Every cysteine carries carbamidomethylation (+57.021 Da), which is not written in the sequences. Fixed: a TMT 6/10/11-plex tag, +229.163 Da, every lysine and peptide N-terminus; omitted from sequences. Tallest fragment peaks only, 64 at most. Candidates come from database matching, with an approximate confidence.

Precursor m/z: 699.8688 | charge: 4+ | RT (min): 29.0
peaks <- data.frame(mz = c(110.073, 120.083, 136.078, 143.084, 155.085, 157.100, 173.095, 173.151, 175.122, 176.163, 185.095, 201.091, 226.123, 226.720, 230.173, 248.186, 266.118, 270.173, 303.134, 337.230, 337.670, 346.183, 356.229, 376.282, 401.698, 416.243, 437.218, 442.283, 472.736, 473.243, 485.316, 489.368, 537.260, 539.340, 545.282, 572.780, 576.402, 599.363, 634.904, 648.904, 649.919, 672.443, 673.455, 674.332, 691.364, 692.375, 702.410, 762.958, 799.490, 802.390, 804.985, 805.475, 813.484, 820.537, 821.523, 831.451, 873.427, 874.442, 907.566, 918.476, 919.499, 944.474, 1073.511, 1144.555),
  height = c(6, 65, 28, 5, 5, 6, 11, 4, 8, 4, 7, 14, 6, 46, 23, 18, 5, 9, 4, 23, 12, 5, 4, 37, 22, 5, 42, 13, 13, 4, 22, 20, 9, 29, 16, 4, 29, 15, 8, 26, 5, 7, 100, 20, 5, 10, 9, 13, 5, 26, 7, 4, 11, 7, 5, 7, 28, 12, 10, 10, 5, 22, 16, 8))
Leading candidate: ADEEQAAEATATAADSQSFPSLK
Match probability: 99%
Lower-ranked matches: -
Modified residues: only the fixed ones
Theoretical neutral mass: 2795.3867 Da
Precursor error: +21.2 ppm
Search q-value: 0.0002
Observed mass: 2795.446 Da
Stretches of unproven order: A1-D2, T10-Q17
Labelled peaks: y(1) (376.28), y(2) (489.37), y(3) (576.40), y(4) (673.46), y(4)++ (337.23), y(5) (820.54), y(6) (907.57), b(2) (416.24), b(3) (545.28), b(4) (674.33), b(5) (802.39), b(6) (873.43), b(7) (944.47), b(8) (1073.51), b(9) (1144.56), y(16)-NH3++ (918.48), int. AA (143.08), int. AT-H2O (155.09), int. PS-CO (157.10), int. AT (173.10), int. PS (185.10), int. AE (201.09), int. SQS (303.13), immonium F (120.08), cleaved tag (230.17), b(6) isotope (874.44)

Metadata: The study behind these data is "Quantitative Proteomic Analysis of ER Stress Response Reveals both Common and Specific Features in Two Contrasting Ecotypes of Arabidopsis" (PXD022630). Sample origin: Arabidopsis thaliana. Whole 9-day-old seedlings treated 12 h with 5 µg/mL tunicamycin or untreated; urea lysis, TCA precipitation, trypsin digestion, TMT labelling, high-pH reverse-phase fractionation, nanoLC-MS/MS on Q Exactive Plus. Sample details: material: whole seedlings. Proteins were proteolysed with trypsin. Peptides were fragmented with HCD.